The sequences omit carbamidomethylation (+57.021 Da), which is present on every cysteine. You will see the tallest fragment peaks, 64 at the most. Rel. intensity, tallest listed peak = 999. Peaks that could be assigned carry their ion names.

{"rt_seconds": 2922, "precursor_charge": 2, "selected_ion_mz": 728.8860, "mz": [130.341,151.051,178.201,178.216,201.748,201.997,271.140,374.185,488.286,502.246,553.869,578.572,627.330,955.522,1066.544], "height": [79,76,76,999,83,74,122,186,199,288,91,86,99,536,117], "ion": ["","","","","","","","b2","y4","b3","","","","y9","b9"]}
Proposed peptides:
1) MK(gg)QPPATTPPFK	high, 90%
Modified residues: a diglycine remnant of ubiquitin on K2; Molecular formula: C66H105N17O18S; Error: +2.1 ppm; Cleavages seen: 4 of 11; Protein: E3 ubiquitin-protein ligase RNF213 (RNF213, Q63HN8); Protein positions: 296-307; Species: Homo sapiens; Order not fixed by the main ion series: M1-K2, P4-T8, P10-K12

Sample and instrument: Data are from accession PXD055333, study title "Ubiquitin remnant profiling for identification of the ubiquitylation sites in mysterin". Sample organism: Homo sapiens. Recorded for this sample: strain: HEK293T; material: cells; genotype: mysterin ATPase mutant (K2426A/K2775A) overexpression; extract: K-ε-GG ubiquitin remnant peptide enrichment. Proteolysis was carried out with trypsin. Fragmentation by HCD; spectra measured on Orbitrap Fusion Lumos.